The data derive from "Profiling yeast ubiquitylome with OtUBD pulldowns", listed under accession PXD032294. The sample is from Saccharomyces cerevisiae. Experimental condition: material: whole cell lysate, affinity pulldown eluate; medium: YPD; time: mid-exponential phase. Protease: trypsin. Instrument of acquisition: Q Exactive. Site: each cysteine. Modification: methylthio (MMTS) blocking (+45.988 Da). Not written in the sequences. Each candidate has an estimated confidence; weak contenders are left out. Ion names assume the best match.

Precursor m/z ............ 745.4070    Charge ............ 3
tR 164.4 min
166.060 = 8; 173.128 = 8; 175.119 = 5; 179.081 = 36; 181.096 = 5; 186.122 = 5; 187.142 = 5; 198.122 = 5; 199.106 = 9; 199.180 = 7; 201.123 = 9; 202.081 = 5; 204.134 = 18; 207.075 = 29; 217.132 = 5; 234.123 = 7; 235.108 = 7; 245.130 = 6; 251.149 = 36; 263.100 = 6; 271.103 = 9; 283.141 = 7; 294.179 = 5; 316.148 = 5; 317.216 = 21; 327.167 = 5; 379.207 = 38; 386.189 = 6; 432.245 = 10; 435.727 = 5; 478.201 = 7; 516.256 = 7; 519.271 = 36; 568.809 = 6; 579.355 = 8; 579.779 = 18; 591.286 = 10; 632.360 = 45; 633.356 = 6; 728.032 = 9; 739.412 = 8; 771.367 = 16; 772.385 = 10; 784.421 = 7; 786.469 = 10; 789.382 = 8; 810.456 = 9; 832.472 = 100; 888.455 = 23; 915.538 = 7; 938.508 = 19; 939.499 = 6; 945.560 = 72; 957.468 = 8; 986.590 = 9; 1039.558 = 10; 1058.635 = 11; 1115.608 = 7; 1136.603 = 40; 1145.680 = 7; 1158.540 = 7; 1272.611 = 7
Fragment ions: TV-CO internal 173.128; PT-H2O internal 181.096; y2-H2O 186.122; PT internal 199.106; TV internal 201.123; SN internal 202.081; y2 204.134; b2 251.149; LSD internal 316.148; y3 317.216; b3 379.207; b7-H2O^2 386.189; y4 432.245; b8-H2O^2 435.727; HQPD internal 478.201; y5 519.271; b11-H2O^2 579.779; b5 591.286; y6 632.360; precursor-H2O^3 739.412; b7-H2O 771.367; b7 789.382; y8 832.472; b8 888.455; y9 945.560; b9-H2O 957.468; y10 1058.635; y11 1145.680; b11-H2O 1158.540; b12-NH3 1272.611
First choice: IHQPDPTVSNSLLSLLSDLGK
How sure: very strong
Chemical formula: C98H164N26O33; Monoisotopic mass: 2233.1954 Da; Share of listed intensity explained: 64%; Bond coverage: 14 of 20; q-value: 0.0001; Organism: Saccharomyces cerevisiae; Observed mass: 2233.199 Da